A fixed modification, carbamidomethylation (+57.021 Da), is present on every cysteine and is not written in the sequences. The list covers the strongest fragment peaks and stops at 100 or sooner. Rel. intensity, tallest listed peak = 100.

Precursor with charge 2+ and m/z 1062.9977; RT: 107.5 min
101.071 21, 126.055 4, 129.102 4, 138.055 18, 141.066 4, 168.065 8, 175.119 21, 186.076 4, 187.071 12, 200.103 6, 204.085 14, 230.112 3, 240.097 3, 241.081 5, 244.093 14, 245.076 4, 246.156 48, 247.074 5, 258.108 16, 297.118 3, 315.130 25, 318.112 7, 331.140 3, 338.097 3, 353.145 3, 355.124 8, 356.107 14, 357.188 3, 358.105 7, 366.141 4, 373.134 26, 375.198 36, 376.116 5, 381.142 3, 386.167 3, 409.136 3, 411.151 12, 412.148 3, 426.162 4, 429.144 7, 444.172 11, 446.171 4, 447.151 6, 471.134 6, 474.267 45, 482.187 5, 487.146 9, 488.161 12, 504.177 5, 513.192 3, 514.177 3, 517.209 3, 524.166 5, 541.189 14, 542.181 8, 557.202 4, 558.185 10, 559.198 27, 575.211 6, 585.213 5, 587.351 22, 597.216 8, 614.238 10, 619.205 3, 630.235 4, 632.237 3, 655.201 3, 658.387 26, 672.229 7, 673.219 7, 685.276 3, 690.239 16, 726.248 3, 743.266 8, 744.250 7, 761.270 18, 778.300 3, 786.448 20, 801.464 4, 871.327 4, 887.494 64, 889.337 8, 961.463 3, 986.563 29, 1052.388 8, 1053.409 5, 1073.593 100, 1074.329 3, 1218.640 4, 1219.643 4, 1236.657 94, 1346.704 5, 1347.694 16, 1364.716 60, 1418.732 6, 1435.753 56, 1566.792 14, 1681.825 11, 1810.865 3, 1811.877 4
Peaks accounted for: y1 at 175.119 | y2 at 246.156 | y3 at 375.198 | y4 at 474.267 | y5 at 587.351 | y6 at 658.387 | y7 at 786.448 | y8 at 887.494 | y9 at 986.563 | y10 at 1073.593 | y11 at 1236.657 | y12 at 1364.716 | y13 at 1435.753 | y14 at 1566.792 | y15 at 1681.825 | y16 at 1810.865 | b2 at 187.071 | b3 at 315.130 | b4 at 444.172 | b5 at 559.198 | b6 at 690.239 | b7 at 761.270 | b8 at 889.337 | y3-H2O at 357.188 | y11-H2O at 1218.640 | y12-H2O at 1346.704 | y12-NH3 at 1347.694 | y13-NH3 at 1418.732 | b3-H2O at 297.118 | b4-H2O at 426.162 | b5-H2O at 541.189 | b6-H2O at 672.229 | b6-NH3 at 673.219 | b7-H2O at 743.266 | b7-NH3 at 744.250 | b8-H2O at 871.327 | internal AQ at 200.103 | internal TQ at 230.112 | internal QE-H2O at 240.097 | internal DQ at 244.093 | internal ED at 245.076 | internal DM at 247.074 | internal QE at 258.108 | internal DMA at 318.112 | internal DQE-H2O at 355.124 | internal EDM-H2O at 358.105 | internal DQE at 373.134 | internal EDM at 376.116 | internal DMAQ at 446.171 | internal EDMA at 447.151 | internal DQED at 488.161 | internal QEDM at 504.177 | imm(Q) at 101.071 | y11-H2O iso1 at 1219.643 | y16 iso1 at 1811.877
Peptide: ADQEDMAQYSVTQAIVEAR, probability 99%
Modifications: none; Theoretical neutral mass: 2123.9793 Da; Share of listed intensity explained: 80%; Bond coverage: 17 of 18; Organism: Mus musculus; Precursor neutral mass: 2123.981 Da

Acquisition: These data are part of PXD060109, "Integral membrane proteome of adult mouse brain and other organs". In terms of species, the sample is from Mus musculus. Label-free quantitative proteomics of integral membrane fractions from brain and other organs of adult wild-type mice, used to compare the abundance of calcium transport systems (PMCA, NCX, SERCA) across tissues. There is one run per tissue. Sample conditions: genotype: wild type; material: kidney; extract: integral membrane fraction (carbonate-extracted); time: adult. The peptides come from proteins digested with trypsin.